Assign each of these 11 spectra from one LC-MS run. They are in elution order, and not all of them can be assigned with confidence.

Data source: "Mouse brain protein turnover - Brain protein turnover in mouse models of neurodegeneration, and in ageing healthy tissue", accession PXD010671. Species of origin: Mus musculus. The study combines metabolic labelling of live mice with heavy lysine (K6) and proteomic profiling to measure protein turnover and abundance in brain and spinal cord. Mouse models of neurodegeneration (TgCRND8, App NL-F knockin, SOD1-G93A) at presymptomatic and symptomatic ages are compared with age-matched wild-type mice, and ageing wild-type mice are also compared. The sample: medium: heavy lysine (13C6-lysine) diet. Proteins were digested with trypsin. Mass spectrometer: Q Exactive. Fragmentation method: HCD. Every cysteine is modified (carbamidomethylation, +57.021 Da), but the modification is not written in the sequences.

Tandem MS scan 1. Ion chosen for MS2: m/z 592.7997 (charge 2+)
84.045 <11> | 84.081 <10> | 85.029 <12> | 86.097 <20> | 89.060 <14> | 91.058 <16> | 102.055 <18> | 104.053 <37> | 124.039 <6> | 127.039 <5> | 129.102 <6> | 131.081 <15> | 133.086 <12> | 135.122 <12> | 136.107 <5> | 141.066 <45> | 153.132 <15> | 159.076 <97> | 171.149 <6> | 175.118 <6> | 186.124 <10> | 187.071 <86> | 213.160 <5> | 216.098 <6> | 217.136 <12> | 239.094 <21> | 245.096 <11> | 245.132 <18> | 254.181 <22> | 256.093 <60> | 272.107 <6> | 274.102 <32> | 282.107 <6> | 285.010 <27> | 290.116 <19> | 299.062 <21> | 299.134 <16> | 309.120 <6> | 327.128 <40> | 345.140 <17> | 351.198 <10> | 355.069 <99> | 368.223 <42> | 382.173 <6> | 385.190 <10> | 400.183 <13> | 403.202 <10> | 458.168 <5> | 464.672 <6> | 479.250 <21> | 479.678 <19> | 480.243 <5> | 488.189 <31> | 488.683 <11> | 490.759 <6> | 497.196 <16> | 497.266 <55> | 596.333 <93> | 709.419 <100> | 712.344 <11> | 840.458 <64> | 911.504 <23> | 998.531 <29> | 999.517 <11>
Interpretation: GESAMLVENTK[Label:13C(6)]
Estimated probability: 0.99
Also possible: none
Elemental formula: C42[13C]6H83N13O19S
Monoisotopic mass: 1183.5850 Da
Matched intensity: 67%
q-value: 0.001
From protein: Reticulon-4 (Rtn4, Q99P72)
Location: 294-304
Organism: Mus musculus
Peak assignments:
imm(E-H2O) 84.045
imm(L/I) 86.097
imm(E) 102.055
imm(M) 104.053
y1-H2O 135.122
y1-NH3 136.107
y1 153.132
a2 159.076
b2 187.071
internal LV 213.160
internal NT 216.098
internal ML-CO 217.136
internal ML 245.132
y2 254.181
b3-H2O 256.093
internal SAM-H2O 272.107
b3 274.102
internal SAM 290.116
b4-H2O 327.128
b4 345.140
y3-NH3 351.198
y3 368.223
internal SAML 403.202
b5-H2O 458.168
y4-H2O 479.250
y4-NH3 480.243
y9-H2O(2+) 490.759
y4 497.266
y5 596.333
y6 709.419
y7 840.458
y8 911.504
y9 998.531

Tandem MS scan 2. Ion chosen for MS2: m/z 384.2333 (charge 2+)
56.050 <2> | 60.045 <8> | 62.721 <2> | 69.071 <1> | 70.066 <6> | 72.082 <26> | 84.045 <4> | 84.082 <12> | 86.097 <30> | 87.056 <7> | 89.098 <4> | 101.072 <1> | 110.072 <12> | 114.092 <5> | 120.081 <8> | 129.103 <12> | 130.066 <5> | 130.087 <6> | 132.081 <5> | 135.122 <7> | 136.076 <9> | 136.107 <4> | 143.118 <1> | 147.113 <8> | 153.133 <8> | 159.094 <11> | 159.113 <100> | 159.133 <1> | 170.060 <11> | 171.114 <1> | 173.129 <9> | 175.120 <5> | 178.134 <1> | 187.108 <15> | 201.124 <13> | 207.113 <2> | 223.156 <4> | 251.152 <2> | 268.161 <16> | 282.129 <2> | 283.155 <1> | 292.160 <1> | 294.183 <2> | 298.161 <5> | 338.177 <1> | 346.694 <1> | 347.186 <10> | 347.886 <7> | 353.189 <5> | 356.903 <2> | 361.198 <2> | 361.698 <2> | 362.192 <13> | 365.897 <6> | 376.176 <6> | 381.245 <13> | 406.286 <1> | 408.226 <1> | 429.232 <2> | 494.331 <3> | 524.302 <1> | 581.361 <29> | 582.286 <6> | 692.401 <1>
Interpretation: SVSLLDK[Label:13C(6)]
Estimated probability: 0.99
Also possible: none
Elemental formula: C27[13C]6H60N8O12
Monoisotopic mass: 766.4532 Da
Matched intensity: 56%
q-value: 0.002
Peak assignments:
a1 60.045
imm(V) 72.082
imm(L/I) 86.097
y1-H2O 135.122
y1-NH3 136.107
y1 153.133
a2 159.113
internal SL-CO 173.129
b2 187.108
internal SL 201.124
y2 268.161
y3 381.245
internal SLLD 429.232
y4 494.331
y5 581.361

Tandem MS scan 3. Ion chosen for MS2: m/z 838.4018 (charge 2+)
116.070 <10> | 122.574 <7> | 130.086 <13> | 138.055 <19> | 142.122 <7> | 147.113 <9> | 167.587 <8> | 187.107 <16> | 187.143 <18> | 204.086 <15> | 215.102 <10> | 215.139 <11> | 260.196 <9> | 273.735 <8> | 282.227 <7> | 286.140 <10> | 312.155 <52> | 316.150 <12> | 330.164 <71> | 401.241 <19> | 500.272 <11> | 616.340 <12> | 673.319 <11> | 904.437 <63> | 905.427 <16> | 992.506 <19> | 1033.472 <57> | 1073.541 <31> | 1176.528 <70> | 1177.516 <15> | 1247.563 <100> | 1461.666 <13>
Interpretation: LTDVAE[Methyl]ECQNNQLK
Estimated probability: 0.90
Also possible: none
Elemental formula: C68H114N20O27S
Monoisotopic mass: 1674.7883 Da
Matched intensity: 74%
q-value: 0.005
Peak assignments:
y1-NH3 130.086
y1 147.113
internal DV-CO 187.107
a2 187.143
internal DV 215.102
b2 215.139
y2 260.196
internal DVA 286.140
b3-H2O 312.155
internal TDV 316.150
b3 330.164
b5 500.272
y5 616.340
y7 904.437
y8 1033.472
y9 1176.528
y10 1247.563
y12 1461.666

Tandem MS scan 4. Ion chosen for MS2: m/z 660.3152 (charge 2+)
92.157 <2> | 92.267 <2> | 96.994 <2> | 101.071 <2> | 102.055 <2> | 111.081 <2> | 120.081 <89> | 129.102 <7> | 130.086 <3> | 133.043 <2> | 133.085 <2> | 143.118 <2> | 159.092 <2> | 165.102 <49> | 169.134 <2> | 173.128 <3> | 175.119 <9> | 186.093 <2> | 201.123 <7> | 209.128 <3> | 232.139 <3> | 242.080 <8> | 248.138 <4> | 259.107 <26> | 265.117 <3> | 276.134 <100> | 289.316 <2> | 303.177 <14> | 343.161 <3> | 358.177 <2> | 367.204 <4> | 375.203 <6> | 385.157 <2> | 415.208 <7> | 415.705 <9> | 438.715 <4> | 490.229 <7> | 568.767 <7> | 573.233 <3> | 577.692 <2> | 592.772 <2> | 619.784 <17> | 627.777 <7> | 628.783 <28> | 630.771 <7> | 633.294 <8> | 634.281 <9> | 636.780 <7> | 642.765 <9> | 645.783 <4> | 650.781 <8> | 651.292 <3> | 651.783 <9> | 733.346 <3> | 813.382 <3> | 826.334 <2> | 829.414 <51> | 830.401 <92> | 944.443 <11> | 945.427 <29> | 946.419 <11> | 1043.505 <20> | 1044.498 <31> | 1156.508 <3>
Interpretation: FQVDPVSEN[Deamidated]AGR
Estimated probability: 0.95
Also possible: none
Elemental formula: C56H86N16O21
Monoisotopic mass: 1318.6153 Da
Matched intensity: 57%
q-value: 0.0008
From protein: Solute carrier family 12 member 2 (Slc12a2, P55012)
Location: 78-89
Organism: Mus musculus
Peak assignments:
imm(Q) 101.071
imm(E) 102.055
imm(F) 120.081
y1 175.119
y2 232.139
a2 248.138
b2-NH3 259.107
b2 276.134
y3 303.177
internal QVD 343.161
b3-NH3 358.177
b3 375.203
y8(2+) 415.705
b4 490.229
y6 634.281
y7 733.346
y8-NH3 813.382
y8 830.401
y9 945.427
y10 1044.498

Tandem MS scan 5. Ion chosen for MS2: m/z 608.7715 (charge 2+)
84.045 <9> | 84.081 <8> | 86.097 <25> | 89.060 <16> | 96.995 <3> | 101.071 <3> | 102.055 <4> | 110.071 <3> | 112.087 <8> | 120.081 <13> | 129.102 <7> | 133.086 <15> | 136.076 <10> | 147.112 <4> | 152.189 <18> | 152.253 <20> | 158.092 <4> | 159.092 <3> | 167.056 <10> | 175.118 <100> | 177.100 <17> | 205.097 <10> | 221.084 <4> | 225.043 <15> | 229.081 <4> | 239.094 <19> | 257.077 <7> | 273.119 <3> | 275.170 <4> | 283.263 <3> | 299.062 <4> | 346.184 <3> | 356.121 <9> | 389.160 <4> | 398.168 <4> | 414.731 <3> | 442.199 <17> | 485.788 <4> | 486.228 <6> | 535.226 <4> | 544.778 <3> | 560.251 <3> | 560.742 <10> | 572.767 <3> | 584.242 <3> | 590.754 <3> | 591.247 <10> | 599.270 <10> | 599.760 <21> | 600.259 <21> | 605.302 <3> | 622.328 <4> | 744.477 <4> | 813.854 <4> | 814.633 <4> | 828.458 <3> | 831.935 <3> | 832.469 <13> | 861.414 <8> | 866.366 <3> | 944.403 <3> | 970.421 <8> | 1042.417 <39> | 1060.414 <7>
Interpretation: unidentified

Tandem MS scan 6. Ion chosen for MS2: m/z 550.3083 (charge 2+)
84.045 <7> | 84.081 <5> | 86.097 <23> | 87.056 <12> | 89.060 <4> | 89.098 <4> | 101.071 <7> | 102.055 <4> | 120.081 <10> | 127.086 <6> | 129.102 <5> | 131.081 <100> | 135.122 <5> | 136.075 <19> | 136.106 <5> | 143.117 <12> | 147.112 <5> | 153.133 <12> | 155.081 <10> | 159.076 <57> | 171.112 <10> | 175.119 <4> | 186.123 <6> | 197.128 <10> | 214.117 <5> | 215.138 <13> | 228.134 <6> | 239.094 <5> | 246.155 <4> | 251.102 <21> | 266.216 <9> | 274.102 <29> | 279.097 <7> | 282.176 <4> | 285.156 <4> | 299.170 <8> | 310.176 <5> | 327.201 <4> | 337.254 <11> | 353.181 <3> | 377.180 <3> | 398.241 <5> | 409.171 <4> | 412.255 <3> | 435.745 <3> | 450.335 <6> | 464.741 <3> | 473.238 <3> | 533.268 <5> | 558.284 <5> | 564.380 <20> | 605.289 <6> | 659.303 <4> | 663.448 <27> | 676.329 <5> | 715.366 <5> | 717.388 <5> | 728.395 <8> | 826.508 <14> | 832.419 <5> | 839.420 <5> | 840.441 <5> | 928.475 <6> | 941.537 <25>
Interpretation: SADYVNLALK[Label:13C(6)]
Estimated probability: 0.99
Also possible: none
Elemental formula: C43[13C]6H80N12O16
Monoisotopic mass: 1098.6017 Da
Matched intensity: 67%
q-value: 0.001
Peak assignments:
imm(L/I) 86.097
imm(N) 87.056
a2 131.081
y1-H2O 135.122
imm(Y) 136.075
y1-NH3 136.106
y1 153.133
b2 159.076
internal VN-CO 186.123
internal VN 214.117
internal NL 228.134
internal DY-CO 251.102
y2 266.216
b3 274.102
internal DY 279.097
internal NLA 299.170
internal VNL 327.201
y3 337.254
internal YVN 377.180
internal VNLA 398.241
internal NLAL 412.255
y4 450.335
y5 564.380
y6 663.448
y7 826.508
y8 941.537

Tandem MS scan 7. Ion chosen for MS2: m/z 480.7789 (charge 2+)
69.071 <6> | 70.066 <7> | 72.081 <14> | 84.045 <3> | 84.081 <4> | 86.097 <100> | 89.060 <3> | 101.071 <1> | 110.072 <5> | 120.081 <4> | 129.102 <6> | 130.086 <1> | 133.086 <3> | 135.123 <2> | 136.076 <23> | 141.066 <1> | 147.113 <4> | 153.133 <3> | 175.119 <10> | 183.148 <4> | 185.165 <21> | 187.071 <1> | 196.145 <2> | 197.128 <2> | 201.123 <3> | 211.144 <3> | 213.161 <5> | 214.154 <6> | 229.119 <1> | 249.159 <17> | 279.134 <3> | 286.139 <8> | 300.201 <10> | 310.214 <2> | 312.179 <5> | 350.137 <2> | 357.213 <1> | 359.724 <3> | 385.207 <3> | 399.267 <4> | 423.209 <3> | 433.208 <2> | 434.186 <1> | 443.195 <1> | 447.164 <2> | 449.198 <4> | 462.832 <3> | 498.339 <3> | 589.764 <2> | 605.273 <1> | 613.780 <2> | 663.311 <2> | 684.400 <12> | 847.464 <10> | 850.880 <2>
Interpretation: IYGEVVFK[Label:13C(6)]
Estimated probability: 0.90
Also possible: none
Elemental formula: C41[13C]6H71N9O12
Monoisotopic mass: 959.5423 Da
Matched intensity: 63%
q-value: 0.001
Peak assignments:
imm(V) 72.081
imm(E-H2O) 84.045
imm(L/I) 86.097
imm(F) 120.081
y1-H2O 135.123
imm(Y) 136.076
y1 153.133
internal GE 187.071
internal EV-CO 201.123
internal EV 229.119
a2 249.159
internal GEV 286.139
y2 300.201
internal YGE 350.137
internal GEVV 385.207
y3 399.267
y4 498.339
y6 684.400
y7 847.464

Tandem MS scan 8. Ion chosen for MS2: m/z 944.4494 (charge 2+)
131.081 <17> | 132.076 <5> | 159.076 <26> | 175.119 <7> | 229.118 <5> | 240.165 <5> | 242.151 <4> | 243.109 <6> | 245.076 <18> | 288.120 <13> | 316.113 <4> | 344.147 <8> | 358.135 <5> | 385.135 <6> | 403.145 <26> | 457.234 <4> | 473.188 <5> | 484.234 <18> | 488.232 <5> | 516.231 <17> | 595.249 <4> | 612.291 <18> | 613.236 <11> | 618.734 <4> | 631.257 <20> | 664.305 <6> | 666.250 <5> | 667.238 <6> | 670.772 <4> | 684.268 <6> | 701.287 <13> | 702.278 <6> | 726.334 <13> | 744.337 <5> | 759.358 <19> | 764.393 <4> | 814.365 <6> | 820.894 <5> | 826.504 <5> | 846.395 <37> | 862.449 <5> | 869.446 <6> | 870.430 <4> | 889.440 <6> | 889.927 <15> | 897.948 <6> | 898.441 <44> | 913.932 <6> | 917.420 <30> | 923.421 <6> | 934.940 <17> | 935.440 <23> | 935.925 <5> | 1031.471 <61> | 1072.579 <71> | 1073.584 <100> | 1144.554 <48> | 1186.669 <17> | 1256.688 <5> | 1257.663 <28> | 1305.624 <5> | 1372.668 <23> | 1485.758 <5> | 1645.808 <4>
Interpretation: SAEDLDLLNASFQDESK[Label:13C(6)]
Estimated probability: 0.99
Also possible: none
Elemental formula: C73[13C]6H124N20O33
Monoisotopic mass: 1886.8841 Da
Matched intensity: 51%
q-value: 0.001
From protein: Synaptojanin-1 (Synj1, Q8CHC4)
Location: 820-836
Organism: Mus musculus
Peak assignments:
a2 131.081
b2 159.076
internal DL 229.118
y2 240.165
internal ED 245.076
b3 288.120
internal AED 316.113
internal DLD 344.147
b4-H2O 385.135
b4 403.145
internal EDLD 473.188
y4 484.234
a5 488.232
b5 516.231
y5 612.291
b6 631.257
b7-H2O 726.334
b7 744.337
y6 759.358
y7 846.395
y8 917.420
prec-H2O(2+) 935.440
prec-NH3(2+) 935.925
y9 1031.471
y10 1144.554
y12 1372.668
y13 1485.758

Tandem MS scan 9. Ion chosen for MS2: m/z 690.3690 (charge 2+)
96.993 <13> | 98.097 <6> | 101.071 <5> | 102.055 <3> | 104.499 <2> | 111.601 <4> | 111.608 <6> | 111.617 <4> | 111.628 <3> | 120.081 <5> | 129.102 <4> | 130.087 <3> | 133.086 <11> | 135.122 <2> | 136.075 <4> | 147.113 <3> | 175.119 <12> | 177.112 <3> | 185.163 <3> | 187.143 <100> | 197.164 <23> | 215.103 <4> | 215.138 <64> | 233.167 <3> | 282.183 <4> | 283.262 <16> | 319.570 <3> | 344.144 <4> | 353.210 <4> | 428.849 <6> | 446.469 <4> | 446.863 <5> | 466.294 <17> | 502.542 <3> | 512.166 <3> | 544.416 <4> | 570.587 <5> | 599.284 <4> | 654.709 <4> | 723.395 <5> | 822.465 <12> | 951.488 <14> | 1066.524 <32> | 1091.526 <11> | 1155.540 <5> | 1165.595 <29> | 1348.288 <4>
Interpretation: TLVDEVQELEAK[Label:13C(6)]
Estimated probability: 0.99
Also possible: none
Elemental formula: C53[13C]6H100N14O23
Monoisotopic mass: 1378.7287 Da
Matched intensity: 61%
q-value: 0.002
From protein: Phospholipid-transporting ATPase IA (Atp8a1, P70704)
Location: 1079-1090
Organism: Mus musculus
Peak assignments:
imm(Q) 101.071
imm(E) 102.055
y1-H2O 135.122
a2 187.143
internal VD 215.103
b2 215.138
internal VDE 344.144
y3 353.210
y4 466.294
y6 723.395
y7 822.465
y8 951.488
y9 1066.524
y10 1165.595

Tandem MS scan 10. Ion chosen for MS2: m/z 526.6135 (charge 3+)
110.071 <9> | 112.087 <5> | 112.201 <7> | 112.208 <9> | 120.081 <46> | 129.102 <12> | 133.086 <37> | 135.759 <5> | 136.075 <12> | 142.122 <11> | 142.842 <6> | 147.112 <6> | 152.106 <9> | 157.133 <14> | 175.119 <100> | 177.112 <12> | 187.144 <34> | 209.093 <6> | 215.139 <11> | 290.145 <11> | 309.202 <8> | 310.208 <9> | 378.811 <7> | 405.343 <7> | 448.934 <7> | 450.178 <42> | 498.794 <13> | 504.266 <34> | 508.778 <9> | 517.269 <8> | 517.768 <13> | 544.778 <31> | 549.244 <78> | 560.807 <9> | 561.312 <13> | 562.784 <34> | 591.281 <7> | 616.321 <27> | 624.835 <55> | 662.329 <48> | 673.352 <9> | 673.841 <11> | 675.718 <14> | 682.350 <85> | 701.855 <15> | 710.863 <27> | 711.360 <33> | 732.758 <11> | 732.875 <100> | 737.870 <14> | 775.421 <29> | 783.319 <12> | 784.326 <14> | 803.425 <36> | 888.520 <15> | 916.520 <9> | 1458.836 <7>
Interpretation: none found

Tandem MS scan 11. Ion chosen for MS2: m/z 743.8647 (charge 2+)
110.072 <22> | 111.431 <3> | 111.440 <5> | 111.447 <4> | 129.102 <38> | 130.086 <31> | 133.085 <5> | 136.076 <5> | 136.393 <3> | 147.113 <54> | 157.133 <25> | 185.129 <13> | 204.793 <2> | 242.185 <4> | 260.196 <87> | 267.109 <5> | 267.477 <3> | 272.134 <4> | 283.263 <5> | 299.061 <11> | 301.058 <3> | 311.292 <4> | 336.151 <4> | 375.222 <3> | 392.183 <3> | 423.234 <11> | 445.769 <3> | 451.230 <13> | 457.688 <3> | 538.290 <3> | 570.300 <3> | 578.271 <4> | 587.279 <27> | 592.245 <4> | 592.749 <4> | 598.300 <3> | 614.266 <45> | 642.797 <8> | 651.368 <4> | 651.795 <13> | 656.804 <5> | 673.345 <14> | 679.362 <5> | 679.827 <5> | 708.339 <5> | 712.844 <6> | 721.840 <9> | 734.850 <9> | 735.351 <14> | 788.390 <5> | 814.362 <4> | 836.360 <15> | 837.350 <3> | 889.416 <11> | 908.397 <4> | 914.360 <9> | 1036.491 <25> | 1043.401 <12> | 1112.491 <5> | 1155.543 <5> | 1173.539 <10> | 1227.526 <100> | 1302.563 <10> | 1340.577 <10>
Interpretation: ALEHFTDLYDIK with a sodium ion in place of a proton (+21.982 Da); the site is not settled
Estimated probability: 0.90
Also possible: none
Peak assignments:
imm(H) 110.072
y1-H2O 129.102
y1-NH3 130.086
imm(Y) 136.076
y1 147.113
a2 157.133
b2 185.129
y2-H2O 242.185
y2 260.196
internal EH 267.109
y3 375.222
internal LYD 392.183
a4 423.234
b4 451.230
y4 538.290
a5 570.300
y9-H2O(2+) 578.271
y9(2+) 587.279
b5 598.300
b10(2+) 614.266
y10-H2O(2+) 642.797
y5 651.368
y10(2+) 651.795
y11(2+) 708.339
prec-H2O(2+) 734.850
prec-NH3(2+) 735.351
y6 788.390
b7 836.360
y7 889.416
y8 1036.491
b9 1112.491
y9-H2O 1155.543
y9 1173.539
b10 1227.526